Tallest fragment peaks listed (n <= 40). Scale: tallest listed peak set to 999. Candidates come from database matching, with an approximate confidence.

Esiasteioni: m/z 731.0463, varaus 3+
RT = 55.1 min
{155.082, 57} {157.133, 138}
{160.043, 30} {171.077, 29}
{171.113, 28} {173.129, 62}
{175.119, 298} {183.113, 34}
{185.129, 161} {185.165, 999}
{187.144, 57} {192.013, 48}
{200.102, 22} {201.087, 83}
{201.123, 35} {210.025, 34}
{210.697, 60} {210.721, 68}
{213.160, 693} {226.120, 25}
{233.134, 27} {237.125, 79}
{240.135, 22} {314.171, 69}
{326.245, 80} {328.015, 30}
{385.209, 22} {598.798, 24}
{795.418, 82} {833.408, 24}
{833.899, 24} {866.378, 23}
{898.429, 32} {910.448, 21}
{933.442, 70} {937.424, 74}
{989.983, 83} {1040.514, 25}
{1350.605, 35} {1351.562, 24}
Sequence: LVLAEAQVGDERDYVC[Carbamidomethyl]VVR
Match confidence: good, 90%
Modified residues: carbamidomethylation on C16
Formula: C94H155N27O31S
Precursor error: +3.1 ppm
Bond coverage: 6 of 18
Protein match: Basal cell adhesion molecule (BCAM, P50895)
Species: Homo sapiens
Peak assignments:
157.133: internal LA-CO
175.119: y1
185.129: internal LA
185.165: a2
200.102: internal AQ
201.087: internal AE
213.160: b2
314.171: internal LAE
326.245: b3
385.209: internal LAEA
795.418: y6
833.408: y14^2+
910.448: y7
933.442: y16^2+
989.983: y17^2+
1350.605: y11-NH3

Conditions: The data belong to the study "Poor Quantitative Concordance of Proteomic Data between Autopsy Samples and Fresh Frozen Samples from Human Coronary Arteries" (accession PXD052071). Taxonomy: Homo sapiens. Conditions of this sample: material: left anterior descending coronary artery, distal segment. Proteins were subjected to digestion with trypsin. Acquisition details: instrument Q Exactive HF, fragmentation HCD.